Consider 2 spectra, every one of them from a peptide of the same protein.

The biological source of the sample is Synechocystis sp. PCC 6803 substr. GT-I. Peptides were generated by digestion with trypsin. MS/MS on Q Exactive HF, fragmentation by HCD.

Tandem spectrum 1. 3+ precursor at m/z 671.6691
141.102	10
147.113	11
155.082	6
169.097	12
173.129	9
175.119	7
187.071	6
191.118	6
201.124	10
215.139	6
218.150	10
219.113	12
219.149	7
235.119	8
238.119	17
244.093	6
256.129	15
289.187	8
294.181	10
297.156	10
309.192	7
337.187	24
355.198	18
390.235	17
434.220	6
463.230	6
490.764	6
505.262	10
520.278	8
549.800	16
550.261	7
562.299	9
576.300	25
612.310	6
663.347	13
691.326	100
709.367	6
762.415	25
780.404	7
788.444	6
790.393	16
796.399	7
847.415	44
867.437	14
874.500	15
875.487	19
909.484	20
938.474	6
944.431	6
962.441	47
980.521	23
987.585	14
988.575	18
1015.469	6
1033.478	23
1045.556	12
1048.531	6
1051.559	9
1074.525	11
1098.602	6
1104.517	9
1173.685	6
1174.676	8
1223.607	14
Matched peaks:
y1	147.11
a2	173.13
int. AD	187.07
int. FA-CO	191.12
b2	201.12
y2	218.15
int. FA	219.11
int. PH	235.12
int. ADG	244.09
y3	289.19
y4	390.24
int. PHN(deam)I	463.23
b9++	490.76
y5	505.26
b5	550.26
int. PHN(deam)IV	562.30
y6	576.30
b12++	612.31
b6	663.35
y7	691.33
int. PHN(deam)IVF	709.37
b7	762.42
y8	790.39
y9	847.42
b8	909.48
y10-H2O	944.43
y10	962.44
b9	980.52
y11-H2O	1015.47
y11	1033.48
b10	1051.56
y12	1104.52
b12	1223.61
Peptide candidates: {"LSPHN(deam)IVFAADGVDADTAAK": 0.95}

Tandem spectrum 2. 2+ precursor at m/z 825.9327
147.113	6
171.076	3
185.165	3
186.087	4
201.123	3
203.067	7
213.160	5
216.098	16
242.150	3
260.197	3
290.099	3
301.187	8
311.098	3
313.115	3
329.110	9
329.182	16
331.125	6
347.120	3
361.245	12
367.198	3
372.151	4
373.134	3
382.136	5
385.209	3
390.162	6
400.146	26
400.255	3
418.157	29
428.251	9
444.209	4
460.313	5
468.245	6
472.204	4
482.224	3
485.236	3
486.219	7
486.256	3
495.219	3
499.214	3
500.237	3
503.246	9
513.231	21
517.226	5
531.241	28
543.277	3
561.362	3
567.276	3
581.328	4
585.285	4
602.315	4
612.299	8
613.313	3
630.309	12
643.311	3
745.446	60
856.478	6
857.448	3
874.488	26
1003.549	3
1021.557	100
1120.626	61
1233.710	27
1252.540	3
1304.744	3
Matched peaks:
y1	147.11
int. LV-CO	185.17
int. TV	201.12
b2	203.07
int. LV	213.16
int. SGA	216.10
int. GAL	242.15
y2	260.20
b3	290.10
b4-H2O	329.11
int. SGAL	329.18
int. DSGA	331.13
b4	347.12
y3	361.25
int. PSTV	385.21
a5	390.16
b5-H2O	400.15
b5	418.16
y4	460.31
int. PSTVT	486.26
a6	503.25
b6-H2O	513.23
b6	531.24
y5	561.36
a7	602.32
b7-H2O	612.30
b7	630.31
y7	745.45
y8-H2O	856.48
y8	874.49
y9-H2O	1003.55
y9	1021.56
y10	1120.63
y11	1233.71
y12	1304.74
Peptide candidates: {"SDSGALVFEPSTVTIK": 0.99}

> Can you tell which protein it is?
Plastocyanin (petE, P21697).

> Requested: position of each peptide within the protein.
SDSGALVFEPSTVTIK (37-52), LSPHNIVFAADGVDADTAAK (64-83).

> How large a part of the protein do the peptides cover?
36 of 126 residues, which is 29%.